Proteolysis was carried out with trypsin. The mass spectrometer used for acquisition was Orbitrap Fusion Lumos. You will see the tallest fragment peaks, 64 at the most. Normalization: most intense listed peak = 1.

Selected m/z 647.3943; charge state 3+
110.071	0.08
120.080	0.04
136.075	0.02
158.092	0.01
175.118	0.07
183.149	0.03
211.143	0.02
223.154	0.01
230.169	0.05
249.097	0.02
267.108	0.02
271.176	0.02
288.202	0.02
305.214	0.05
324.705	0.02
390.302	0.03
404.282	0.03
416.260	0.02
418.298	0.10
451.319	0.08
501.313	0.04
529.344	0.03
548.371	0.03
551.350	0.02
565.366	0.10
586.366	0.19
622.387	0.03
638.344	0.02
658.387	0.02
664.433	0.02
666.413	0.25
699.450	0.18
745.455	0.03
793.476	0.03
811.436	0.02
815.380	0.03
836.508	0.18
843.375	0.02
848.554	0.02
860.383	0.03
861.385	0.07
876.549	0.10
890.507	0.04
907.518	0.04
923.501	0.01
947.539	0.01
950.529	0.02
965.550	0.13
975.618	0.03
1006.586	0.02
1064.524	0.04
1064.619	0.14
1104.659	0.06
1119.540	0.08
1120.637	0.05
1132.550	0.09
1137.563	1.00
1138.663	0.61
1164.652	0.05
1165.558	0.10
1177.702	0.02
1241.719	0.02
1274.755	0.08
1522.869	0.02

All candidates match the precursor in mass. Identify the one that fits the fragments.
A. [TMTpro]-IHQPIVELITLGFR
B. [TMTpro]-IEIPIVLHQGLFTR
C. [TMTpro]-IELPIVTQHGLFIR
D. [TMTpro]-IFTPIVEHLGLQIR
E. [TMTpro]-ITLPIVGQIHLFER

D

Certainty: firm, 99%
What each peak is:
- 666.413: b3
- 586.366: y5
- 836.508: y7
- 699.450: y6
- 1064.619: y9
- 965.550: y8
- 418.298: b1
- 876.549: b5
- 565.366: b2
- 1274.755: y11
- 110.071: imm. H
- 175.118: y1
- 1104.659: b7
- 305.214: tag ion
- 120.080: imm. F
- 975.618: b6
- 745.455: b4-H2O
- 183.149: int PI-CO
- 529.344: y4
- 390.302: a1
- 848.554: a5
- 211.143: int PI
- 249.097: int EH-H2O
- 416.260: y3
- 1522.869: y13
- 1241.719: b8
- 267.108: int EH
- 271.176: y2-NH3
- 288.202: y2
- 1177.702: y10
- 947.539: y8-H2O
- 158.092: y1-NH3